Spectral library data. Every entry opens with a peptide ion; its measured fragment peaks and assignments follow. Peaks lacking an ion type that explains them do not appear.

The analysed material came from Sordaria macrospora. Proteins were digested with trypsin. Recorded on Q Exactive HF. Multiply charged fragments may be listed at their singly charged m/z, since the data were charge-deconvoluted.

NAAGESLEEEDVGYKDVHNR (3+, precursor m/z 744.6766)
158.0926  36 = a(2)
169.0609  8 = b(2)-NH3
173.1287  5 = SL-CO internal
175.1196  6 = y(1)
186.0875  43 = b(2)
187.0728  8 = GE internal
201.1234  2 = SL internal
229.1297  2 = a(3)
239.1139  4 = b(3)-H2O
240.0974  13 = b(3)-NH3
243.1351  4 = LE internal
256.0940  4 = GES-H2O internal
257.1245  21 = b(3)
258.1067  2 = AGE internal
274.1033  6 = GES internal
289.1613  8 = y(2)
314.1466  4 = b(4)
426.1638  2 = b(5)-NH3
426.2218  11 = y(3)
459.2078  2 = ESLE internal
494.7523  5 = y(8)++
525.2906  27 = y(4)
601.7997  2 = y(10)++
640.3165  21 = y(5)
666.3192  9 = y(11)++
768.4150  17 = y(6)
886.4097  2 = y(15)-H2O++
886.9025  2 = y(15)-NH3++
931.4790  8 = y(7)
959.9437  14 = y(16)++
979.4561  7 = y(17)-H2O++
979.9376  7 = y(17)-NH3++
1087.5649  43 = y(9)
1202.5852  17 = y(10)
1331.6324  19 = y(11)
1442.6663  6 = y(12)-H2O
1460.6760  44 = y(12)
1571.7036  14 = y(13)-H2O
1589.7196  61 = y(13)
1702.8049  36 = y(14)
1789.8361  78 = y(15)
1900.8741  6 = y(16)-H2O
2028.9222  13 = y(18)-H2O
2046.9377  100 = y(18)
Assignment confidence: confident, 99%

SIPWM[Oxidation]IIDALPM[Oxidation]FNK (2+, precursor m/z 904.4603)
129.1029  4 = y(1)-H2O
159.0923  15 = imm(W)
173.1288  14 = a(2)
201.1245  6 = b(2)
408.2271  7 = y(3)
431.1751  80 = PWM[Oxidation] internal
544.2586  44 = IPWM[Oxidation] internal
588.3168  35 = y(5)-CH4SO
635.2869  7 = y(5)-NH3
652.3143  100 = y(5)
657.3449  13 = PWM[Oxidation]II internal
765.4009  7 = y(6)
836.4290  15 = y(7)
951.4589  34 = y(8)
1000.5428  13 = y(9)-CH4SO
1064.5361  30 = y(9)
1177.6157  17 = y(10)
1324.6664  16 = y(11)
1607.7960  47 = y(13)
Assignment confidence: confident, 99%

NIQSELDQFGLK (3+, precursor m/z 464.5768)
101.0714  17 = imm(Q)
102.0555  16 = imm(E)
120.0812  28 = imm(F)
129.1025  20 = y(1)-H2O
130.0864  21 = y(1)-NH3
143.1180  94 = GL-CO internal
147.1129  49 = y(1)
171.1129  53 = GL internal
198.0877  18 = QS-H2O internal
200.1395  71 = a(2)
201.1244  10 = LD-CO internal
216.0986  12 = QS internal
228.1345  32 = b(2)
229.1191  9 = LD internal
242.1501  34 = IQ internal
244.0930  19 = DQ internal
260.1969  32 = y(2)
317.2184  61 = y(3)
327.1290  22 = QSE-H2O internal
339.1644  11 = b(3)-NH3
345.1420  7 = QSE internal
356.1914  41 = b(3)
443.2240  16 = b(4)
448.1848  8 = DQFG internal
554.2532  32 = b(5)-H2O
572.2673  10 = b(5)
575.3188  54 = y(5)-NH3
592.3464  33 = y(5)
690.3475  12 = y(6)-NH3
707.3731  100 = y(6)
820.4575  28 = y(7)
Assignment confidence: confident, 99%

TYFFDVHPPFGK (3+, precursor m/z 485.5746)
110.0716  19 = imm(H)
120.0811  62 = imm(F)
129.1024  28 = y(1)-H2O
130.0864  9 = y(1)-NH3
136.0759  37 = imm(Y)
147.1128  12 = y(1)
187.1074  7 = y(2)-NH3
204.1349  7 = y(2)
237.1232  100 = a(2)
265.1173  12 = b(2)
267.1494  22 = FF-CO internal
295.1446  5 = FF internal
333.1915  6 = y(3)-H2O
341.6851  4 = y(6)++
352.1620  9 = DVH internal
410.1710  16 = FFD internal
448.2548  13 = y(4)
545.3090  91 = y(5)
682.3689  11 = y(6)
781.4293  4 = y(7)
896.4590  18 = y(8)
1043.5322  21 = y(9)
1190.5981  12 = y(10)
Assignment confidence: confident, 99%

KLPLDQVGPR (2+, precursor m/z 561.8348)
84.0450  2 = imm(Q-NH3)
84.0815  14 = imm(K-NH3)
86.0970  14 = imm(L/I)
101.0716  3 = imm(Q)
101.1078  1 = a(1)
175.1190  6 = y(1)
183.1492  6 = LP-CO internal
211.1442  3 = LP internal
224.1754  3 = b(2)-H2O
242.1866  5 = b(2)
326.1714  2 = PLD internal
329.1924  3 = y(3)
428.2622  2 = y(4)
497.7882  3 = y(9)++
553.2975  1 = PLDQV internal
556.3235  5 = y(5)
671.3500  11 = y(6)
784.4308  8 = y(7)
864.4525  1 = y(8)-NH3
881.4844  100 = y(8)
Assignment confidence: confident, 99%